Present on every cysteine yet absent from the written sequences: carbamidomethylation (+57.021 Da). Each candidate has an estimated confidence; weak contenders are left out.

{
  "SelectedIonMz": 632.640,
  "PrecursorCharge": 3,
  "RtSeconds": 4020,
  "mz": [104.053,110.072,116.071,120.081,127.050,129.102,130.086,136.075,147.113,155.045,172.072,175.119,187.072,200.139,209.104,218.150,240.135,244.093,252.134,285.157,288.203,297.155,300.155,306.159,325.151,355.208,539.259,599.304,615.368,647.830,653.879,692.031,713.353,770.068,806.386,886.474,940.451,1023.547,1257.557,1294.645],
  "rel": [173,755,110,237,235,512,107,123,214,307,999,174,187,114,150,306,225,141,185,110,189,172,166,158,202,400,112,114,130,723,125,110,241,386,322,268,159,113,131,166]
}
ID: unassigned
Neutral mass: 1894.898 Da

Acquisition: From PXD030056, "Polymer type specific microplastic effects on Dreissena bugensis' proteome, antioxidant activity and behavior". The sample originates from Dreissena rostriformis bugensis. Quagga mussels (Dreissena bugensis) were exposed for nine days to microplastic particles of polyamide, polyethylene terephthalate, polystyrene or polylactic acid, or to ground mussel shell as a natural particle control. Behaviour, antioxidant enzyme activity and the digestive gland proteome were compared between exposure groups. Digestion of the proteins employed trypsin. What were the spectra measured on? Q Exactive HF-X.